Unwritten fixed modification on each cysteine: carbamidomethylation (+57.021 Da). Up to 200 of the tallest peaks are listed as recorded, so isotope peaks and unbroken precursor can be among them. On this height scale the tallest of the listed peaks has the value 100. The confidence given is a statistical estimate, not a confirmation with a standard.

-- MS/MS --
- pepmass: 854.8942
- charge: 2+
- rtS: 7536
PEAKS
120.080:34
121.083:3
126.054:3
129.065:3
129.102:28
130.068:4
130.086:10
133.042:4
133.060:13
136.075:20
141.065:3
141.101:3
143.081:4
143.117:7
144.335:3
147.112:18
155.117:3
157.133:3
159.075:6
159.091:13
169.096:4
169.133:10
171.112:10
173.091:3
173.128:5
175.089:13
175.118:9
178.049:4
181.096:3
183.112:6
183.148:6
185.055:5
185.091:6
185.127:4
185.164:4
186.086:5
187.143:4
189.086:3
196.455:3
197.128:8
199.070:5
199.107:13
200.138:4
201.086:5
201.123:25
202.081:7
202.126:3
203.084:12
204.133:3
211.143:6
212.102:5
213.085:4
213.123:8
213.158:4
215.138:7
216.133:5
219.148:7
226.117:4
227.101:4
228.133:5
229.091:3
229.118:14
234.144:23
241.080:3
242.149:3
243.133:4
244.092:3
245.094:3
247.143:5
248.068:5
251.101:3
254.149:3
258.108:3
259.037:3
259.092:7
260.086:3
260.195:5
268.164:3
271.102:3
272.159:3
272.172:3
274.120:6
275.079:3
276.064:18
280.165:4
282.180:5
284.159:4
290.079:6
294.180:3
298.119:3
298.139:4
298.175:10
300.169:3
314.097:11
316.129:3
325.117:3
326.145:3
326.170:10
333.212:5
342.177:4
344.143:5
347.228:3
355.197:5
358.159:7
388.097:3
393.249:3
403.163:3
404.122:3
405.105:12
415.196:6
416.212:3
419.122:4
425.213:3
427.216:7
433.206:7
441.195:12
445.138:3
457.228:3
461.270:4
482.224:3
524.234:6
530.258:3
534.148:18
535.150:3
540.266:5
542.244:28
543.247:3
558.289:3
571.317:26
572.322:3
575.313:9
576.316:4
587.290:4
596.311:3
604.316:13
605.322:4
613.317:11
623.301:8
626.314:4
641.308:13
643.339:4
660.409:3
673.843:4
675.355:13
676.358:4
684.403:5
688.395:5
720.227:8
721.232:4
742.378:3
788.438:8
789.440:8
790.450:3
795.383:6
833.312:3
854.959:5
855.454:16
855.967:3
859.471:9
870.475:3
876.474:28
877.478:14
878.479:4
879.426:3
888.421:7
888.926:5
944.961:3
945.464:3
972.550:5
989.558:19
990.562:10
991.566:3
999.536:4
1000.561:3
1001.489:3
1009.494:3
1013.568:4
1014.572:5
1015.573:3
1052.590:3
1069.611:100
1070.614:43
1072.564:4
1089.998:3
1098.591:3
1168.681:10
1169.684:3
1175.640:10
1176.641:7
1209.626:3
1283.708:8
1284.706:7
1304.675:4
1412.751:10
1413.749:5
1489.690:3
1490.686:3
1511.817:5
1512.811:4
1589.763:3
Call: DCEEWISTINNISK
Match probability: 99%
Modified residues: only the fixed ones
Formula: C72H113N19O27S
Calculated mass: 1707.7774 Da
Backbone bonds with an ion: 12 of 13
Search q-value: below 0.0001
From protein: DCC-interacting protein 13-alpha (APPL1, A0A671X9V0)
Protein positions: 363-376
Protein's organism: Sparus aurata
Neutral mass: 1707.774 Da
Order taken from the database: D1-C2
Explained peaks:
876.474 → y8
129.102 → y1-H2O
234.144 → y2
989.558 → y9
534.148 → b4
276.064 → b2
147.112 → y1
877.478 → y8 M+1
159.091 → imm(W)
405.105 → b3
1175.640 → y10
990.562 → y9 M+1
130.086 → y1-NH3
575.313 → y5
720.227 → b5
789.440 → y7
1176.641 → y10 M+1
688.395 → y6
248.068 → a2
216.133 → y2-H2O
133.042 → imm(C(cam))
461.270 → y4
1304.675 → y11
878.479 → y8 M+2
576.316 → y5 M+1
342.177 → internal-INN
419.122 → internal-CEE
721.232 → b5 M+1
535.150 → b4 M+1
347.228 → y3
991.566 → y9 M+2
558.289 → y5-NH3
790.450 → y7 M+1
833.312 → b6
416.212 → internal-STIN
Probable co-eluting peptide: TPVEDVPLAIAPFQGR (2+), giving y1 175.118, b2 199.107, b3 298.175, b4 427.216, b5 542.244, y5 604.316, b6 641.308, y6 675.355, y7 788.438, y8 859.471, y10 1069.611, y11 1168.681, y12 1283.708, y13 1412.751, y14 1511.817

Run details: Sample from Sparus aurata. Recorded for this sample: material: skin mucus; treatment: hypoxia. The digestion used trypsin. The measurements were made on Q Exactive.